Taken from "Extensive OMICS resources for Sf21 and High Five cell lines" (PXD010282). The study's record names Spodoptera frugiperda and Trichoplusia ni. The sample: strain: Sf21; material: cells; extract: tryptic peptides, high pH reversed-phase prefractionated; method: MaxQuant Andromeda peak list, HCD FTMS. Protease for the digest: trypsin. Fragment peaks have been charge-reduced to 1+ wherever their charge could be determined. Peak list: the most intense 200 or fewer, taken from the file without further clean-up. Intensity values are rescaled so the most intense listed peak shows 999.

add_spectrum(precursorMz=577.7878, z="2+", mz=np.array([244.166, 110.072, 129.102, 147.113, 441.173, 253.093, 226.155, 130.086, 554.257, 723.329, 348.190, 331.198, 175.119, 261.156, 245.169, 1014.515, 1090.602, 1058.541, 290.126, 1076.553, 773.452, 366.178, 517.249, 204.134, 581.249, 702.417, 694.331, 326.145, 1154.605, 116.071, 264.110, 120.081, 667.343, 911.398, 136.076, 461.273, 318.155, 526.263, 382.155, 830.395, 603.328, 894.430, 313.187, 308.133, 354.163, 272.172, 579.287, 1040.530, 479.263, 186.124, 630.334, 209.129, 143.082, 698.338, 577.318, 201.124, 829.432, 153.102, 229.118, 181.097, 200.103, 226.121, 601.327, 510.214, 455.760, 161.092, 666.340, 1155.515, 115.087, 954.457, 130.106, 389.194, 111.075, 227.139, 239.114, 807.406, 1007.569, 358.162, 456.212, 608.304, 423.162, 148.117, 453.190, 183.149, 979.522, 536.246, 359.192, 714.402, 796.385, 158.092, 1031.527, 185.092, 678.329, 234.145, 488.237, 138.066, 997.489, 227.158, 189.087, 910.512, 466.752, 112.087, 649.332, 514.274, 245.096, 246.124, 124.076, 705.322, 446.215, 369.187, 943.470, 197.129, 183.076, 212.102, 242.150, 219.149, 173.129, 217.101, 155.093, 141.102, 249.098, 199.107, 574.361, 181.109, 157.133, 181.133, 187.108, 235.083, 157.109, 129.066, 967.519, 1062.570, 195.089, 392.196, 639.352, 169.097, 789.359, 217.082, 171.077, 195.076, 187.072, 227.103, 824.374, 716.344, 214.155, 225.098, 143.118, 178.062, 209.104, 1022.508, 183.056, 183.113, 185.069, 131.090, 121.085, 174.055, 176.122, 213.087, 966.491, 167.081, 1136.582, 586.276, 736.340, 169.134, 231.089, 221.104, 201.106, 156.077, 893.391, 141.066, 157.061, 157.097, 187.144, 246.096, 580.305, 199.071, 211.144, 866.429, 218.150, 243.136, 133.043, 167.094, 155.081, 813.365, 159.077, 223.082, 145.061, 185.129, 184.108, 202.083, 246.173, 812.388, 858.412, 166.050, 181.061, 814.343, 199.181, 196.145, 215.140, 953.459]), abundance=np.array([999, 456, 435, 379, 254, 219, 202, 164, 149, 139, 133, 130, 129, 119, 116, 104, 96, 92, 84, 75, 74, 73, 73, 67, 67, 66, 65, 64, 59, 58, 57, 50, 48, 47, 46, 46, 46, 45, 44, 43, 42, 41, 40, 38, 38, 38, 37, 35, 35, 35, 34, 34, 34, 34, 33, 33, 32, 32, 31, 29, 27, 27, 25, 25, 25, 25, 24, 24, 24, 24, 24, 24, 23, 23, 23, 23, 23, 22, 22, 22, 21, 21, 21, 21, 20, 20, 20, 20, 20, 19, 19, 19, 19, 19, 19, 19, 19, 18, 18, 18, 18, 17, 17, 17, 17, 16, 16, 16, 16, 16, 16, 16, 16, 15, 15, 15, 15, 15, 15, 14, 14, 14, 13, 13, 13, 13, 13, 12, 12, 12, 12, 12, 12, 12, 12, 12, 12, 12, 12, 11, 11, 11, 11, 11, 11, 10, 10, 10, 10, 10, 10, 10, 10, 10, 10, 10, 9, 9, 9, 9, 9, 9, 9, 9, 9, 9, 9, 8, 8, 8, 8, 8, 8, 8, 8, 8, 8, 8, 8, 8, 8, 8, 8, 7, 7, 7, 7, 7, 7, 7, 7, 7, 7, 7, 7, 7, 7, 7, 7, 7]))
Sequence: STHDLLEDPK
Match confidence: very strong, 99%
Modified residues: none
Precursor mass error: -0.4 ppm
Bonds covered: 8 of 9
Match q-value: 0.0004
Measured neutral mass: 1153.561 Da
Order taken from the database: S1-T2
Peak labels: imm(H) (110.072), imm(H)+i (111.075), y1-H2O (129.102), y1-NH3 (130.086), y1-H2O+i (130.106), y1-NH3+i (131.090), y1 (147.113), y1+i (148.117), a2 (161.092), b2-H2O (171.077), DP-CO internal (185.092), b2 (189.087), DL-CO internal (201.124), DP internal (213.087), LE-CO internal (215.140), TH-H2O internal (221.104), HD-CO internal (225.098), y2-H2O (226.155), y2-NH3 (227.139), y2-H2O+i (227.158), DL internal (229.118), TH internal (239.114), LE internal (243.136), y2 (244.166), y2+i (245.169), y2+2i (246.173), HD internal (253.093), b3-H2O (308.133), b3 (326.145), LED internal (358.162), y3 (359.192), HDL internal (366.178), b4-H2O (423.162), b4 (441.173), b8^2 (456.212), HDLL internal (479.263), y4 (488.237), a5 (526.263), b5-H2O (536.246), b5 (554.257), y5 (601.327), b6-H2O (649.332), b6 (667.343), y6 (714.402), b7 (796.385), y7 (829.432), b8-H2O (893.391), y8 (966.491)